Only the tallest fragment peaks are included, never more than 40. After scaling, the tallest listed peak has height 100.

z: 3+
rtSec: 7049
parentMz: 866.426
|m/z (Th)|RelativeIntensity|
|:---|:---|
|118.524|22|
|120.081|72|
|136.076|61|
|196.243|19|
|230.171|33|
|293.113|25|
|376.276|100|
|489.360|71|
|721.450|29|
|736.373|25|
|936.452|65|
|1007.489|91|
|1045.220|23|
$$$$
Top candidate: (tmt)-EYVDEAAYEFAETETMLK(tmt)
Confidence: 90%
Next best: none in contention
Modified residues: a TMT 6/10/11-plex tag on the N-terminus and a TMT 6/10/11-plex tag on K18
Share of listed intensity explained: 90%
Protein match: Leukotriene A(4) hydrolase (lta4h, Q6NUX4)
Protein positions: 225-242
Organism: Danio rerio
Peak labels: 376.276 (y1); 489.360 (y2); 721.450 (y4); 736.373 (b4); 936.452 (b6); 1007.489 (b7); 293.113 (int(YE)); 120.081 (imm. F); 136.076 (imm. Y); 230.171 (cleaved tag)

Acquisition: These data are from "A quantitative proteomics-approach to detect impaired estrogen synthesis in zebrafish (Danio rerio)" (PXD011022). Sample source (organism): Danio rerio. Protein digestion was performed with trypsin. MS/MS acquired on Q Exactive.